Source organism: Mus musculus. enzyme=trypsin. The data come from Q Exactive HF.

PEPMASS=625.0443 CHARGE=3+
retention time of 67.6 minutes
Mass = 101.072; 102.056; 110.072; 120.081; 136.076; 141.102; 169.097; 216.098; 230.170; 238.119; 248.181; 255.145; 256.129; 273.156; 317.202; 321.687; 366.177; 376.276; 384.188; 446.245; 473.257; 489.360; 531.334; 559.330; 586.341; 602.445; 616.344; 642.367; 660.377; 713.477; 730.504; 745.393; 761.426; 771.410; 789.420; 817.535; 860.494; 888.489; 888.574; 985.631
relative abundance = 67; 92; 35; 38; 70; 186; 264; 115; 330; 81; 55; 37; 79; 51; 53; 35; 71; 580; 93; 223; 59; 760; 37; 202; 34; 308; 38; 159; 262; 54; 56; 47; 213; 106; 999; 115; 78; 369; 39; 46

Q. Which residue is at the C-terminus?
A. Lysine, K.

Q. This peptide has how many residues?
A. Residues: 13.

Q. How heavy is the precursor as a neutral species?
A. Result 1872.111 Da; calc: (m/z − 1.00728) × 3.

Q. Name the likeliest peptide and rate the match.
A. (+229.16)-SELTEVPASQILK(+229.16) [0.99]

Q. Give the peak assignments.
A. 101.07 is immonium Q, 102.06 is immonium E, 141.10 is internal-PA-CO, 169.10 is internal-PA, 216.10 is internal-SQ, 230.17 is intact tag, 238.12 is internal-PAS-H2O, 256.13 is internal-PAS, 317.20 is b1, 376.28 is y1, 384.19 is internal-PASQ, 446.25 is b2, 489.36 is y2, 531.33 is a3, 559.33 is b3, 602.45 is y3, 642.37 is b4-H2O, 660.38 is b4, 713.48 is y4-NH3, 730.50 is y4, 761.43 is a5, 771.41 is b5-H2O, 789.42 is b5, 817.54 is y5, 860.49 is a6, 888.49 is b6, 888.57 is y6, 985.63 is y7

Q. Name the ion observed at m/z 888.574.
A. m/z 888.574 is assigned as y6, that is, the last 6 residues (ASQILK), charge 1+.

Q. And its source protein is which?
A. Myocilin (Myoc, O70624), residues 203 to 215 (other genes whose proteins hold it: 1).

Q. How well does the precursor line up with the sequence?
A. The calculated m/z is 625.0397, so the error is +7.3 ppm.